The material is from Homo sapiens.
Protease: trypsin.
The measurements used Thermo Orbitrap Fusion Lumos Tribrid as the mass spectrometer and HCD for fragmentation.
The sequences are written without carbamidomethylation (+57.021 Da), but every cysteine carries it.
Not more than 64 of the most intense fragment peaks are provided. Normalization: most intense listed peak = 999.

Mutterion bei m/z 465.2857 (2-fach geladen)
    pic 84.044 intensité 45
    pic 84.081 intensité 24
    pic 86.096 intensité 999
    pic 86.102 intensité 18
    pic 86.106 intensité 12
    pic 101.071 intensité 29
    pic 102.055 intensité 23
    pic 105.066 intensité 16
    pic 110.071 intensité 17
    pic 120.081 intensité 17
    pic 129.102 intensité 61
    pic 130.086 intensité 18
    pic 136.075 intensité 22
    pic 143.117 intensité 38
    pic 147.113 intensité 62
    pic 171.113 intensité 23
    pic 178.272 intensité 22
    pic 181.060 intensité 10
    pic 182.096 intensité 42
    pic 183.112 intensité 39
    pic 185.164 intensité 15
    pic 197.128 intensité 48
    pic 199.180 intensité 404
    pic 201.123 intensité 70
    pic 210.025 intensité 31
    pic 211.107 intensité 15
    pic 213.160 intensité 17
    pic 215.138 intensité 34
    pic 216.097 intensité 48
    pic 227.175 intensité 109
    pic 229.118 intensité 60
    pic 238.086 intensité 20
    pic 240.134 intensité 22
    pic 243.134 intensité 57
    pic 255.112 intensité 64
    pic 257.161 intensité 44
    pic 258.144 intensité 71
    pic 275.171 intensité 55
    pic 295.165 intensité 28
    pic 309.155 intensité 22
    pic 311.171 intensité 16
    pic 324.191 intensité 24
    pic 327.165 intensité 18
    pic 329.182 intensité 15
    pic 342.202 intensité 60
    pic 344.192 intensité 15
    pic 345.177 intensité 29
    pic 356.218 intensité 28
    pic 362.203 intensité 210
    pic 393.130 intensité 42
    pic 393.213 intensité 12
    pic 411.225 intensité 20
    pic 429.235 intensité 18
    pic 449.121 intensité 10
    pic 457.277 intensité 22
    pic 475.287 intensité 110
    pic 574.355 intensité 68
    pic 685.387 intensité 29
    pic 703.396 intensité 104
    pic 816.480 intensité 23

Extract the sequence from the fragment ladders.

For the precursor at m/z 465.2857 in charge state 2+, the neutral mass is 928.557 Da.

y-ion ladder, read starting at the C-terminus, from H2O plus a proton (19.018):
y1 147.113: +128.095 = K
y2 275.171: +128.058 = Q
y3 362.203: +87.032 = S
y4 475.287: +113.084 = L/I
y5 574.355: +99.068 = V
y6 703.396: +129.041 = E
y7 816.480: +113.084 = L/I
The last y ion falls 113.08 short of MH+, which corresponds to L/I

From a start of one proton (1.007), the b ions read from the N-terminal end:
b2 227.175: +226.168 = maybe L/I + L/I
b3 356.218: +129.043 = E

The peptide matched here is LLEVLSQK; its mass is calculated as 928.559 Da. The mass differences alone cannot distinguish L from I.

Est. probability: 99%
Marked peaks:
* 86.10 = immonium L/I
* 199.18 = a(2)
* 362.20 = y(3)
* 475.29 = y(4)
* 227.18 = b(2)
* 703.40 = y(6)
* 258.14 = y(2)-NH3
* 201.12 = internal LS
* 574.36 = y(5)
* 147.11 = y(1)
* 129.10 = y(1)-H2O
* 342.20 = internal LEV
* 229.12 = internal EV
* 243.13 = internal LE
* 275.17 = y(2)
* 216.10 = internal SQ
* 84.04 = immonium E-H2O
* 257.16 = y(2)-H2O
* 183.11 = internal LS-H2O
* 215.14 = internal LE-CO
* 685.39 = y(6)-H2O
* 101.07 = immonium Q
* 345.18 = y(3)-NH3
* 356.22 = b(3)
* 84.08 = immonium K-NH3
* 324.19 = internal LEV-H2O
* 102.06 = immonium E
* 816.48 = y(7)
* 457.28 = y(4)-H2O
* 130.09 = y(1)-NH3
* 429.24 = internal EVLS
* 213.16 = internal VL
* 311.17 = internal LSQ-H2O
* 344.19 = y(3)-H2O
* 185.16 = internal VL-CO
* 211.11 = internal EV-H2O
* 329.18 = internal LSQ